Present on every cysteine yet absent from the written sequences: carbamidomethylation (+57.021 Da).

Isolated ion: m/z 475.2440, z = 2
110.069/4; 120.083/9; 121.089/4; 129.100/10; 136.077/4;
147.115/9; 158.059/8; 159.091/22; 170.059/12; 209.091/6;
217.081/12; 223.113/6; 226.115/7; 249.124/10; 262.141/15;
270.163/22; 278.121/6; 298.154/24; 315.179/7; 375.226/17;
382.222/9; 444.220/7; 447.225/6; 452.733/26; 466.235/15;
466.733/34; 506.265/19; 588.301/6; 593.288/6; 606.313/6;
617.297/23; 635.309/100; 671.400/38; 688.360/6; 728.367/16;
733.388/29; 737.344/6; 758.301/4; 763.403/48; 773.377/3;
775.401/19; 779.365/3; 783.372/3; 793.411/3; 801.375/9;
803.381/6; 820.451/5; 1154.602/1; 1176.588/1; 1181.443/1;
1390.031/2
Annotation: {"147.115": "y1+", "159.091": "Imm-W", "262.141": "y2+", "298.154": "b2-NH3+", "315.179": "b2+", "375.226": "y3+", "444.220": "b3+", "466.235": "precursor-H2O++", "466.733": "precursor-NH3++", "506.265": "y4+", "617.297": "y5-H2O+", "635.309": "y5+", "688.360": "b5+", "763.403": "y6+", "803.381": "b6+"}
What it could be: {"WKEMLDK": "very strong"}
Modifications: none | Mass error: -0.5 ppm | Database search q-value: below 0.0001 | From protein: Tektin (TEKT2, F1SV60) | Location: 74-80 | Species: Sus scrofa

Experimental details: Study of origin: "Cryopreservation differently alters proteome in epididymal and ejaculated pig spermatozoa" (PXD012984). The specimen is from Sus scrofa domesticus. Sample details: material: spermatozoa. Proteolysis was carried out with trypsin. Source instrument: TripleTOF 5600.